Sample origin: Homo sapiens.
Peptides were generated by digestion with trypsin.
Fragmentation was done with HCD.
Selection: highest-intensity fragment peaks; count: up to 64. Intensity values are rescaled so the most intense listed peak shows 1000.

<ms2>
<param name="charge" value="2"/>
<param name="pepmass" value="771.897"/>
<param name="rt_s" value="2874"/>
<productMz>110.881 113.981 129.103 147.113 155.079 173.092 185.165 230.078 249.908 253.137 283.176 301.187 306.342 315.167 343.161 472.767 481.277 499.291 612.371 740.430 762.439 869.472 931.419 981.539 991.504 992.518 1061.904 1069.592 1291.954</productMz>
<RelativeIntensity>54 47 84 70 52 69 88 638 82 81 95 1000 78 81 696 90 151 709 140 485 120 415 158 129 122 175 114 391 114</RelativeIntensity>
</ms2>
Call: N[Deamidated]NLMSLEGALPTPGK, tentative, 50% or NN[Deamidated]LMSLEGALPTPGK, tentative, 50%
Source protein: Grainyhead-like protein 3 homolog (GRHL3, Q8TE85); Organism: Homo sapiens; Measured neutral mass: 1541.779 Da
Annotated peaks (first sequence):
y1-H2O 129.103
y1 147.113
b2 230.078
y3-H2O 283.176
y3 301.187
a3 315.167
b3 343.161
y5-H2O 481.277
y5 499.291
y6 612.371
y8 740.430
y9 869.472
b9 931.419
y11 1069.592